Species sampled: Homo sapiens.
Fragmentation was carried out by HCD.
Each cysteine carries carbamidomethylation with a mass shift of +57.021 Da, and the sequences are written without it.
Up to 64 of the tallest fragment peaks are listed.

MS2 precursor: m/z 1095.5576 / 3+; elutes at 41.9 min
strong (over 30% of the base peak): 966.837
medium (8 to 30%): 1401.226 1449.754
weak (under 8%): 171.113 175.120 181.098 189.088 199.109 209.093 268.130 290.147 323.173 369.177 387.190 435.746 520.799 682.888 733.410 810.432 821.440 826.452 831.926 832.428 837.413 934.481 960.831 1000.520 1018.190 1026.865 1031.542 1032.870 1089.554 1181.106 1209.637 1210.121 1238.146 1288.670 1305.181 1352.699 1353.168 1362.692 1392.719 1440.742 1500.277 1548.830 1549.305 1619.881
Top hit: STPTPPQTGGGLEPQANGETPQVAVIVRPDDR (confidence 0.99)
Modifications: none; Theoretical neutral mass: 3283.6433 Da; Precursor mass error: +2.3 ppm; Matched intensity: 38%; Bond coverage: 18 of 31; Protein match: Eukaryotic translation initiation factor 4 gamma 1 (EIF4G1, Q04637); Protein positions: 204-235; Organism: Homo sapiens; Order not fixed by the main ion series: S1-T2, G11-E13, P14-N17, G18-E19, P21-V23, A24-V25, I26-P29
Interpreted peaks: 175.120 = y1, 189.088 = b2, 268.130 = b3-H2O, 290.147 = y2, 323.173 = PPQ internal, 369.177 = b4-H2O, 387.190 = b4, 435.746 = y7++, 520.799 = y9++, 682.888 = y12++, 733.410 = y13++, 826.452 = y15++, 1000.520 = y29+++, 1031.542 = y19++, 1032.870 = y30+++, 1089.554 = p-H2O+++, 1181.106 = y22++, 1209.637 = y23++, 1238.146 = y24++, 1288.670 = y25++, 1352.699 = y26++, 1392.719 = y27-NH3++, 1401.226 = y27++, 1440.742 = b29++, 1449.754 = y28++, 1500.277 = y29++